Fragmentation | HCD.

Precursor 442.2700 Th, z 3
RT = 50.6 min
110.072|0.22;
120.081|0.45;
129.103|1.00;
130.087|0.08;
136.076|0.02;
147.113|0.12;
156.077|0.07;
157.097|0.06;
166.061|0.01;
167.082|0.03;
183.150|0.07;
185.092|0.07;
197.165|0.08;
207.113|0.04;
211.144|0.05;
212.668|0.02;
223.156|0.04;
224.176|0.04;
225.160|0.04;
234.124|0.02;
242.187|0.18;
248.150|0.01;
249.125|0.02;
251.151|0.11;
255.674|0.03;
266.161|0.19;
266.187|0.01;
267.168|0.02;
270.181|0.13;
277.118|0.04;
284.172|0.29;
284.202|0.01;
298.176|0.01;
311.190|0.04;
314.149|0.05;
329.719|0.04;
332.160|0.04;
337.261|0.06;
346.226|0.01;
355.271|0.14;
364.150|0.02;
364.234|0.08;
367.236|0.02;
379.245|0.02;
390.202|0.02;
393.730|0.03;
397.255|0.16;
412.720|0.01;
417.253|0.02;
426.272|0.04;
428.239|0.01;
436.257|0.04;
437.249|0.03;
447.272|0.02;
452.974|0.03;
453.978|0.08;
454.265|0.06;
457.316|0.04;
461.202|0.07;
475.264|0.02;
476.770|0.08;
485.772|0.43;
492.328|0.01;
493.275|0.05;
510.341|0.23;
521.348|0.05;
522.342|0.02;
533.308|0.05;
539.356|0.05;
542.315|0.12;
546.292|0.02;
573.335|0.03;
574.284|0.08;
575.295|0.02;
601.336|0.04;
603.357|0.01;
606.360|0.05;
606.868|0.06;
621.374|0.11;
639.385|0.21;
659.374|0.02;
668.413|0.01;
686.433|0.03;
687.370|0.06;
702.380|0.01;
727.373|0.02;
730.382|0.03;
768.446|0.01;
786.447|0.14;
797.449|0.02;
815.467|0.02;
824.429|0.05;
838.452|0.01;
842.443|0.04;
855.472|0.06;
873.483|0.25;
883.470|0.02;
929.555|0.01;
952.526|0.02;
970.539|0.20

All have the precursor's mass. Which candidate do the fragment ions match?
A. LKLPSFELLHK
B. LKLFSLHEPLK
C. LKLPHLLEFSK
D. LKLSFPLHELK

The answer is LKLPSFELLHK, option A. Ion matches (b and y): 19 for A, 8 for B, 9 for C and 10 for D.

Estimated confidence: confident
Peak labels:
ion	m/z
imm H	110.072
imm F	120.081
y1-18	129.103
y1-17	130.087
y1	147.113
int. PS-28	157.097
int. PS-18	167.082
int. LP-28	183.150
int. PS	185.092
int. LP	211.144
int. LH-28	223.156
b2-18	224.176
b2-17	225.160
b2	242.187
int. FE-28	249.125
int. LH	251.151
y4^2	255.674
y2-18	266.161
b5^2	270.181
int. FE	277.118
y2	284.172
int. LPS	298.176
y5-18^2	311.190
int. PSF-18	314.149
int. PSF	332.160
b3-18	337.261
b3	355.271
int. SFE	364.150
int. LLH	364.234
y3-18	379.245
int. FEL	390.202
y6^2	393.730
y3	397.255
int. KLPS	426.272
y7-18^2	428.239
y7^2	437.249
int. PSFE	461.202
y8-18^2	476.770
y8^2	485.772
y4-18	492.328
int. ELLH	493.275
y4	510.341
b5-18	521.348
y9-18^2	533.308
b5	539.356
y9^2	542.315
int. PSFEL	574.284
y10^2	606.360
y5-18	621.374
y5	639.385
b6-18	668.413
int. PSFELL	687.370
y6-18	768.446
y6	786.447
b7	815.467
y7-18	855.472
y7	873.483
y8-18	952.526
y8	970.539